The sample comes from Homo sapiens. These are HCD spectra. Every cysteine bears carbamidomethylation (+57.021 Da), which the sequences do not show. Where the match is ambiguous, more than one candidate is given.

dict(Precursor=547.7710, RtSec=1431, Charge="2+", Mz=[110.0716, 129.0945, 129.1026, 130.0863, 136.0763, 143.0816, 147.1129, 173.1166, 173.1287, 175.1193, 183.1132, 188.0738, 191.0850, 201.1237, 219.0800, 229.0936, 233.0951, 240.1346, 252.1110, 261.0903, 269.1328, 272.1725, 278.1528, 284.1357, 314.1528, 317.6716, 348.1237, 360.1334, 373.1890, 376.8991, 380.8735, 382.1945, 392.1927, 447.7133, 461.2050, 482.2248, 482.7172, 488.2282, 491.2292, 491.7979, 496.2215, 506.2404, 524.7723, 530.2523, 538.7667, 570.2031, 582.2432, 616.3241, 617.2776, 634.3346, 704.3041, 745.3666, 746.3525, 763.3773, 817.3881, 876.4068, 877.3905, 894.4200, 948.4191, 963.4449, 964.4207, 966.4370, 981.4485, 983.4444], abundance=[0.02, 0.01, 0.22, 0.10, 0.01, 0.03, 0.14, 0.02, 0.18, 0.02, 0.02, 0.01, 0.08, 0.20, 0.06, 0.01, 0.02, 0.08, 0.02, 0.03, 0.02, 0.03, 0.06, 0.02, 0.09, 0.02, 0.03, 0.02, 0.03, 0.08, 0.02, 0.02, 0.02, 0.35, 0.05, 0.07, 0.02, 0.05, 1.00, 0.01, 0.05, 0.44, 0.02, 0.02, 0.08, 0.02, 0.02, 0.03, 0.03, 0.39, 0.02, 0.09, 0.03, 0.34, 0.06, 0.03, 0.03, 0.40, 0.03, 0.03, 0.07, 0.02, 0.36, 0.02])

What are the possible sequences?
- ISMEKGGNMK, 99%

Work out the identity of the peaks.
129.1026	y1-H2O
130.0863	y1-NH3
147.1129	y1
173.1287	a2
183.1132	b2-H2O
191.0850	int SM-CO
201.1237	b2
219.0800	int SM
229.0936	int GGN
233.0951	int ME-CO
261.0903	int ME
278.1528	y2
314.1528	b3-H2O
317.6716	y6²⁺
348.1237	int SME
360.1334	int GGNM
373.1890	y7-H2O²⁺
382.1945	y7²⁺
392.1927	y3
447.7133	y8²⁺
461.2050	b4
482.2248	y9-H2O²⁺
482.7172	y9-NH3²⁺
491.2292	y9²⁺
506.2404	y5
538.7667	precursor-H2O²⁺
634.3346	y6
745.3666	y7-H2O
746.3525	y7-NH3
763.3773	y7
817.3881	b8
876.4068	y8-H2O
877.3905	y8-NH3
894.4200	y8
948.4191	b9
963.4449	y9-H2O
964.4207	y9-NH3
981.4485	y9